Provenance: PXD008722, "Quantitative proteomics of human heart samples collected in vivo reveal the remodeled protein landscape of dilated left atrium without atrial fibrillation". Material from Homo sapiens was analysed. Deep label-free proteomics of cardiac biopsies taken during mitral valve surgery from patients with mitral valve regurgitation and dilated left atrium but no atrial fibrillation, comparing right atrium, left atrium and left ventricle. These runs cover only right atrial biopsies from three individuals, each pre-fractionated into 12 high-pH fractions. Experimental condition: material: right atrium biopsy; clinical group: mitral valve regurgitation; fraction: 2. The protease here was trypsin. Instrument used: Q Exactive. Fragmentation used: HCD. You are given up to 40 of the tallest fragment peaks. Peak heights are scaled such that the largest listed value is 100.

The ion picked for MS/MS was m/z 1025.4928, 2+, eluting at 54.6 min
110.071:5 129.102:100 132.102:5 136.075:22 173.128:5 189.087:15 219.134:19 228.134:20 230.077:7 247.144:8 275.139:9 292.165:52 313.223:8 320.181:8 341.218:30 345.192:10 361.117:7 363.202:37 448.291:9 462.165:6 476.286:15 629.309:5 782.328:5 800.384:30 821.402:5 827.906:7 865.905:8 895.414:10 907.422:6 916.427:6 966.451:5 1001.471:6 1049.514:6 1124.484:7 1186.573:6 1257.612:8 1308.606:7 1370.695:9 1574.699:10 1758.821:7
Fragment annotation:
292.165	b2
363.202	b3
800.384	b14++
136.075	Imm-Y
228.134	internal-LN
219.134	y2
476.286	b4
189.087	internal-TS
1574.699	y14
345.192	b3-H2O
448.291	a4
275.139	b2-NH3
1370.695	b12
865.905	b15++
320.181	y3
1257.612	b11
313.223	internal-KAI
1758.821	y16
230.077	internal-ND
361.117	internal-NDM
916.427	b16++
907.422	b16-H2O++
1049.514	b9
462.165	internal-NDMT
1186.573	b10
1001.471	y9
629.309	b11++
110.071	Imm-H
132.102	y1
821.402	b7
Peptide: YKAISEELDHALNDMTSI - 0.99
Mods: none; Formula: C88H140N22O32S; Precursor error: -0.7 ppm; Matched intensity: 67%; Bonds covered: 12 of 17; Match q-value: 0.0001; Precursor neutral mass: 2048.971 Da